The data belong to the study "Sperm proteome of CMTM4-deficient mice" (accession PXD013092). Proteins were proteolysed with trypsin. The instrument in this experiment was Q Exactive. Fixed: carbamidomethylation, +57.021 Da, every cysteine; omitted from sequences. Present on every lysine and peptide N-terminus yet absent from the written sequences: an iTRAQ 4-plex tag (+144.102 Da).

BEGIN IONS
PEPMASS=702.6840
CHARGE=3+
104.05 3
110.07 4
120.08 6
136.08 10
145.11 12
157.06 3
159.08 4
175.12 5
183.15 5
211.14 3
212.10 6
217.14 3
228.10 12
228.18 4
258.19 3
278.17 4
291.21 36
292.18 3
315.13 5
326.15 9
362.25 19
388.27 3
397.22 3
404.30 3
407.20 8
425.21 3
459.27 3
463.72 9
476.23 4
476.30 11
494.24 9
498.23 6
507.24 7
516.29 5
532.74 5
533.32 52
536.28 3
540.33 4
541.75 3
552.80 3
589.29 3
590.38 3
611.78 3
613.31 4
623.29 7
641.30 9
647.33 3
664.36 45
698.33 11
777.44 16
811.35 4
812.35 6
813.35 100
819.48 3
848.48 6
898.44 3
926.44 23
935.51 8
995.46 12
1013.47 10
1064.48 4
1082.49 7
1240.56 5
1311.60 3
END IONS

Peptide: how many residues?
18 residues.

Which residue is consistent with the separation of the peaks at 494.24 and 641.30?
The two peaks differ by 147.06; this matches phenylalanine (F), residue mass 147.07.

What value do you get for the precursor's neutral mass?
2105.030 Da; that is (m/z − 1.00728) times 3.

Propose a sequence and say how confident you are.
FDSFGDLSSASAIMGNAK
P(correct): 0.99

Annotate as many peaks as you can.
- imm M, 104.05
- imm F, 120.08
- intact tag, 145.11
- int(SA), 159.08
- y1, 291.21
- b1, 292.18
- y2, 362.25
- b2, 407.20
- y3-NH3, 459.27
- b3-H2O, 476.23
- y3, 476.30
- b3, 494.24
- y4-NH3, 516.29
- y4, 533.32
- a4, 613.31
- b4-H2O, 623.29
- b4, 641.30
- y5-NH3, 647.33
- y5, 664.36
- b5, 698.33
- y6, 777.44
- b6, 813.35
- y7, 848.48
- a7, 898.44
- b7, 926.44
- y8, 935.51
- b8-H2O, 995.46
- b8, 1013.47
- b9-H2O, 1082.49
- b11-H2O, 1240.56
- b12-H2O, 1311.60

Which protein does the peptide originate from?
Hemoglobin subunit beta-1 (Hbb-b1, P02088), residues 43 to 60; number of other genes with the same peptide: 3.